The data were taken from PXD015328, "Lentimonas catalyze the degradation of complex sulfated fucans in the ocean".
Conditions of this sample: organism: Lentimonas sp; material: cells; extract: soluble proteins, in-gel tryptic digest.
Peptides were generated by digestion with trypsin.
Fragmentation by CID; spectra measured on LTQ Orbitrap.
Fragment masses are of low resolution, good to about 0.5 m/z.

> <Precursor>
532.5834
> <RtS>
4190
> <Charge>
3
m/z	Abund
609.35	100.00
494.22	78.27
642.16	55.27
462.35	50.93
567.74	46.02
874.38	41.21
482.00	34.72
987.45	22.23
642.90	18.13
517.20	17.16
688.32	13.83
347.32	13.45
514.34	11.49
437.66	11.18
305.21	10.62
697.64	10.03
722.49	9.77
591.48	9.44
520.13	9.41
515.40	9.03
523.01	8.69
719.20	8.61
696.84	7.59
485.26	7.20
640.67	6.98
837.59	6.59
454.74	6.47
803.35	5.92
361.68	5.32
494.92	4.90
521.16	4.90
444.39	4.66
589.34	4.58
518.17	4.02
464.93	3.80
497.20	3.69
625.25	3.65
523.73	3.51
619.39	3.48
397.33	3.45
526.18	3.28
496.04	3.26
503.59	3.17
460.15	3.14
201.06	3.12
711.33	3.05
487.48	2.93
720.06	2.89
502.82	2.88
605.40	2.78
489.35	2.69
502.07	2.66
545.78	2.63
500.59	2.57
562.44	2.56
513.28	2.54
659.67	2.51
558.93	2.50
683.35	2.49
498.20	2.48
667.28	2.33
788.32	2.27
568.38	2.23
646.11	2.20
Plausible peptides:
1. M(ox)LQEAVDALFDN(deam)GR | 0.95
Formula: C67H106N18O25S
Calculated mass: 1594.7297 Da
Explained intensity: 56%
Bond coverage: 7 of 13
Neutral mass: 1594.728 Da
Order taken from the database: M1-A5, N12-R14
Peak annotations: y5^2 (305.21); y3 (347.32); y7^2 (397.33); b8^2 (437.66); y8^2 (454.74); y4 (462.35); b9^2 (494.22); b10^2 (567.74); b5 (589.34); y5 (609.35); b6 (688.32); y6 (722.49); b7 (803.35); b8 (874.38); b9 (987.45)